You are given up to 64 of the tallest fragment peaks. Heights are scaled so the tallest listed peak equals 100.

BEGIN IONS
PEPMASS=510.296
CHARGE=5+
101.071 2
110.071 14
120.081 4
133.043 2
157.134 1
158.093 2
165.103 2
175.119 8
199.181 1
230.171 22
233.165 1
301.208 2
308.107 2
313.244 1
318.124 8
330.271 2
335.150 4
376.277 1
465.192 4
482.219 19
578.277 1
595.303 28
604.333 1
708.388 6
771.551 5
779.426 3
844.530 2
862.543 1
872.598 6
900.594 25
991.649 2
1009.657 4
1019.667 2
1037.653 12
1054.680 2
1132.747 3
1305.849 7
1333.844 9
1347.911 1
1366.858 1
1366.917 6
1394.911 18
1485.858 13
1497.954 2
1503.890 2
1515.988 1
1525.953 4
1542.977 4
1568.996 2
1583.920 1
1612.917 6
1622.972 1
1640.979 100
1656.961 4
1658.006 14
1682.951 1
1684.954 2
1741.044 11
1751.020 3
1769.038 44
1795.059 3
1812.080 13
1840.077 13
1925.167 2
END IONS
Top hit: (tmt)-AIK(tmt)EHK(tmt)MDQAIIFC(cam)R [near certain, 99%]
Mods: a TMT 6/10/11-plex tag on the N-terminus, a TMT 6/10/11-plex tag on K3, a TMT 6/10/11-plex tag on K6 and carbamidomethylation on C14
Calculated mass: 2546.4434 Da
Bonds covered: 13 of 14
Source protein: ATP-dependent RNA helicase DDX1 (DDX1, Q92499)
Position in protein: 500-514
Precursor neutral mass: 2546.444 Da
Labelled peaks: {"101.071": "Q immonium", "110.071": "H immonium", "120.081": "F immonium", "133.043": "C(cam) immonium", "158.093": "y1-NH3", "175.119": "y1", "230.171": "cleaved tag", "301.208": "b1", "308.107": "int. FC(cam)", "318.124": "y2-NH3", "335.150": "y2", "465.192": "y3-NH3", "482.219": "y3", "578.277": "y4-NH3", "595.303": "y4", "604.333": "int. K(tmt)MD", "708.388": "y5", "771.551": "b3", "779.426": "y6", "872.598": "a4", "900.594": "b4", "1009.657": "a5", "1037.653": "b5", "1366.917": "a6", "1394.911": "b6", "1497.954": "a7", "1525.953": "b7", "1622.972": "b8-H2O", "1640.979": "b8", "1741.044": "a9", "1751.020": "b9-H2O", "1769.038": "b9", "1812.080": "a10", "1840.077": "b10"}

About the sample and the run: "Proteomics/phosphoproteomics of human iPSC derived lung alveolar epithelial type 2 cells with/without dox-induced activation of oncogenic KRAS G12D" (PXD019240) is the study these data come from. The sample was sourced from Homo sapiens. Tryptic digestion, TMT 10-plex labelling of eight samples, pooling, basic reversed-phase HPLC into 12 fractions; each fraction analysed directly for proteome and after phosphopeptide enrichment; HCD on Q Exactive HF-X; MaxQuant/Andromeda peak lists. Sample details: strain: iPSC line with NKX2-1 GFP and SFTPC tdTomato reporters; material: iPSC-derived alveolar epithelial type 2 cells; genotype: doxycycline-inducible KRAS G12D in AAVS1; extract: whole proteome; tmt mix: doxycycline vs vehicle. Proteins were cut into peptides with trypsin. Instrument | Q Exactive HF-X. Peaks come from MaxQuant's processed lists, in which most multiply charged fragments are given as 1+.